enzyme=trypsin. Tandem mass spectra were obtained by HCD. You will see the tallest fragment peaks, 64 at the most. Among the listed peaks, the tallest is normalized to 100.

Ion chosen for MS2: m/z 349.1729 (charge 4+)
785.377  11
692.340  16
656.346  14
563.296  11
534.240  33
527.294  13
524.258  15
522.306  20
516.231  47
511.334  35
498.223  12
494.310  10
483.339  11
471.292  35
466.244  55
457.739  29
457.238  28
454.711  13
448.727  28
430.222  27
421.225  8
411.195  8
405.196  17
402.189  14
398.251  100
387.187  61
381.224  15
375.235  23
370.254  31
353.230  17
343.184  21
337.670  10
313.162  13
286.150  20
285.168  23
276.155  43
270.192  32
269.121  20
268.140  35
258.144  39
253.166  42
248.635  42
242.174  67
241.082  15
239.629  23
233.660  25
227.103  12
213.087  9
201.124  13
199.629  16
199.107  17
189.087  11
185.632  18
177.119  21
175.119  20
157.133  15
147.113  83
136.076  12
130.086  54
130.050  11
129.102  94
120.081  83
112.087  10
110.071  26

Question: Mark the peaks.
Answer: 129.10 -> y1-H2O, 147.11 -> y1, 130.09 -> y1-NH3, 268.14 -> b2-H2O, 269.12 -> b2-NH3, 286.15 -> b2, 692.34 -> y5, 381.22 -> b3-H2O, 402.19 -> y6-H2O 2+, 454.71 -> y7 2+, 498.22 -> y8 2+, 563.30 -> y4, 112.09 -> immonium R-NH3, 337.67 -> y5-H2O 2+, 411.20 -> y6 2+

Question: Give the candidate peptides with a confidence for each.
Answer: ERISSEEERMK
ID confidence: 0.99
Could also be: -

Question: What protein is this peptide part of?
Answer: MICOS complex subunit Mic19 (Chchd3, Q9CRB9, Mus musculus), residues 109 to 119.

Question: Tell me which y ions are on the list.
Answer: y1, y4, y5, y6, y7 and y8.